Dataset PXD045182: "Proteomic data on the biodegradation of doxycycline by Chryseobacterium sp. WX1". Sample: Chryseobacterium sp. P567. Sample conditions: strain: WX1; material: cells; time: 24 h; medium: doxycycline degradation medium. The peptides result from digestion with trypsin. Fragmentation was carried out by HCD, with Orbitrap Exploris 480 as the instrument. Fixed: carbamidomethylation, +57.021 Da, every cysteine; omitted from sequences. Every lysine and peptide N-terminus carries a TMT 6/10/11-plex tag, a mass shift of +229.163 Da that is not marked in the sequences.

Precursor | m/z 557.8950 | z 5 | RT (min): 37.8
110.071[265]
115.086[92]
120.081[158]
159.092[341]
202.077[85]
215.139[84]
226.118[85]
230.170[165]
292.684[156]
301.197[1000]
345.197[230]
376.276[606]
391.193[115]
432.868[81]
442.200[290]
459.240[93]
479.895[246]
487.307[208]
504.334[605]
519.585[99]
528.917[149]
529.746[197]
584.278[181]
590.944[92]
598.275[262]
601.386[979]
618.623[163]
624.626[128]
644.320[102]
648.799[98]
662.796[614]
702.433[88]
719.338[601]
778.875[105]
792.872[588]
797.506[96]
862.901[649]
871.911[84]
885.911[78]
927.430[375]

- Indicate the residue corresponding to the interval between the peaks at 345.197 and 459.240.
  The difference is 114.043, which corresponds to asparagine (N), residue mass 114.043.

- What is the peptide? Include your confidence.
  #1 N[Deamidated]NAGGHYNHELFWTVLTPQK (confidence 95%)

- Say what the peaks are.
  376.276 = y(1), 504.334 = y(2), 601.386 = y(3), 301.197 = y(3)^2, 702.433 = y(4), 345.197 = b(1), 459.240 = b(2), 644.320 = b(5), 391.193 = b(6)^2, 529.746 = b(8)^2, 598.275 = b(9)^2, 662.796 = b(10)^2, 442.200 = b(10)^3, 719.338 = b(11)^2, 479.895 = b(11)^3, 792.872 = b(12)^2, 528.917 = b(12)^3, 885.911 = b(13)^2, 590.944 = b(13)^3, 624.626 = b(14)^3, 487.307 = y(2)-NH3, 292.684 = y(3)-NH3^2, 797.506 = y(5)-H2O, 215.139 = int(LT), 226.118 = int(PQ), 110.071 = imm(H), 120.081 = imm(F), 159.092 = imm(W), 230.170 = cleaved tag

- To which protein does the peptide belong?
  Superoxide dismutase (EU348_12600, A0A411DNS1, Chryseobacterium indologenes), residues 88 to 107.

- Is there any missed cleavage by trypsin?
  No.